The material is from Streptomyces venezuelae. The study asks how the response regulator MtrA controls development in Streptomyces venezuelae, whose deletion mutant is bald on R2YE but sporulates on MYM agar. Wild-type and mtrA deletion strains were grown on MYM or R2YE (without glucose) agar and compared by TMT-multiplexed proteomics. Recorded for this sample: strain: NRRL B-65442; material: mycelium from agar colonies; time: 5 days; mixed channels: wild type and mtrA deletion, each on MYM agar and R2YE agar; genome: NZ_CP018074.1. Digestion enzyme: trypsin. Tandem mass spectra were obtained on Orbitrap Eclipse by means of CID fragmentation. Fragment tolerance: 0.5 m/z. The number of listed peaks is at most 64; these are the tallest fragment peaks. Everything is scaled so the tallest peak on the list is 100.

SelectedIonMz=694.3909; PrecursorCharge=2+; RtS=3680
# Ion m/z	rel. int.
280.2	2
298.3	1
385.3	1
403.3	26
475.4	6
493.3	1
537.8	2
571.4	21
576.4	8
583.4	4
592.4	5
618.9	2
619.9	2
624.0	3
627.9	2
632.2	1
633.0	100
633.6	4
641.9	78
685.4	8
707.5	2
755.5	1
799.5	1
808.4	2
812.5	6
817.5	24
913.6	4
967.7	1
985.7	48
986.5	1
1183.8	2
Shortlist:
1. (+304.21)-GLTGPSPAPTVS (0.99)
Mods: a TMTpro tag on the N-terminus
Molecular formula: C55[13C]7H103N13[15N]2O20
Calculated monoisotopic mass: 1386.7679 Da
Error: -0.5 ppm
Backbone bonds with an ion: 6 of 11
Protein match: Endoribonuclease YbeY (ybeY, A0A5P2B9I5)
Residues: 154-165
Residues the ladder does not order: G1-L2, P5-S6, P7-A8, P9-T10, V11-S12
Peak identities: 403.3 y4; 571.4 y6; 812.5 y9; 913.6 y10; 475.4 b2; 576.4 b3; 633.6 b4; 817.5 b6; 985.7 b8; 1183.8 b10; 799.5 b6-H2O; 967.7 b8-H2O; 685.4 precursor-H2O++; 986.5 b8 M+1